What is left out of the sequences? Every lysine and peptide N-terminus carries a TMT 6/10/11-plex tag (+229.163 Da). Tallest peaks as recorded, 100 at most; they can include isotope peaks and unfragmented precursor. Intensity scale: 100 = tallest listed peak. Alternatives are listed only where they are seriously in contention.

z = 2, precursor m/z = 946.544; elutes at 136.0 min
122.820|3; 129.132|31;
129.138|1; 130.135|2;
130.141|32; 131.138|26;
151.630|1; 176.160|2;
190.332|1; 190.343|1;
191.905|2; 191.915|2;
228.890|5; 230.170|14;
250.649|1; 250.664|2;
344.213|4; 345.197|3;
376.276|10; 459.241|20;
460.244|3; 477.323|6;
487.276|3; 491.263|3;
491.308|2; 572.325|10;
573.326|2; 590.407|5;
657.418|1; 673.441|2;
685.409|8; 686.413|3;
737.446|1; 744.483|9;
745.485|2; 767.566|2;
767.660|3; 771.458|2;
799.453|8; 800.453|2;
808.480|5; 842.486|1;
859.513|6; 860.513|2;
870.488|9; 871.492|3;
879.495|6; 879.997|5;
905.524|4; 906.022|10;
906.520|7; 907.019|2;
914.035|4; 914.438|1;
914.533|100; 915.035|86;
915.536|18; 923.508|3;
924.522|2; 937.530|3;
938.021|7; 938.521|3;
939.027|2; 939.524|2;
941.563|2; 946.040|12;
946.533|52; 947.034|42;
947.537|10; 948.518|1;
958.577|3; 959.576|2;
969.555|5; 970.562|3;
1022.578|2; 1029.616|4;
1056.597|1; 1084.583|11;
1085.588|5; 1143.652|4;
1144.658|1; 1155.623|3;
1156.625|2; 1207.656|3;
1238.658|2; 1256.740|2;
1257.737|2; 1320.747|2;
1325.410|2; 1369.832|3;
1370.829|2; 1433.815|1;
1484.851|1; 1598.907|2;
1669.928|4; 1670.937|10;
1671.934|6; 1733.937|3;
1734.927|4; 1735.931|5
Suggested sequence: NDLLNAVDAM(+15.99)LTK (prob. 0.90)
Modifications: oxidation on M10
Elemental formula: C76[13C]8H144N18[15N]2O26S
Monoisotopic mass: 1891.0490 Da
Precursor neutral mass: 1891.073 Da
Residues whose order the peaks leave open: none
Peaks accounted for: y1 (376.276), y2 (477.323), y3 (590.407), y4 (737.446), y5 (808.480), y6 (923.508), y7 (1022.578), y9 (1207.656), y10 (1320.747), y11 (1433.815), b1 (344.213), b2 (459.241), b3 (572.325), b4 (685.409), b5 (799.453), b6 (870.488), b7 (969.555), b8 (1084.583), b9 (1155.623), y4-CH4SO (673.441), y5-CH4SO (744.483), y6-CH4SO (859.513), y7-CH4SO (958.577), y8-CH4SO (1029.616), y9-CH4SO (1143.652), y10-CH4SO (1256.740), y11-CH4SO (1369.832), y12-CH4SO (1484.851), b10-CH4SO (1238.658), a4 (657.418), a5 (771.458), a7 (941.563), prec-CH4SO++ (914.533), prec-H2O++ (937.530), prec-NH3++ (938.021), prec++ (946.533), cleaved tag (230.170), tag reporter (129.132), tag reporter (129.138), tag reporter (130.135), tag reporter (130.141), tag reporter (131.138), b2 M+1 (460.244), b3 M+1 (573.326), b4 M+1 (686.413), y5-CH4SO M+1 (745.485), b5 M+1 (800.453), y6-CH4SO M+1 (860.513), b6 M+1 (871.492), prec-CH4SO++ M+1 (915.035), prec-CH4SO++ M+2 (915.536), prec-NH3++ M+1 (938.521), prec-NH3++ M+2 (939.027), prec-NH3++ M+3 (939.524), prec++ M+1 (947.034), prec++ M+2 (947.537), y7-CH4SO M+1 (959.576), b7 M+1 (970.562), b8 M+1 (1085.588), y9-CH4SO M+1 (1144.658), b9 M+1 (1156.625), y10-CH4SO M+1 (1257.737), y11-CH4SO M+1 (1370.829)

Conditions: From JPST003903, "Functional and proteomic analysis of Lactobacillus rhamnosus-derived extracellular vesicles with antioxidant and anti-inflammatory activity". Sample species: Lacticaseibacillus rhamnosus. Recorded for this sample: strain: BS-Pro-8 (KCTC 15876BP); material: bacterial vesicles (extracellular vesicles and cell-derived vesicles, pooled); method: TMT 6-plex, nano-LC C18, Orbitrap Exploris 480; tmt channels: extracellular vesicles and cell-derived vesicles. The digesting enzyme was trypsin. Fragmentation used: HCD.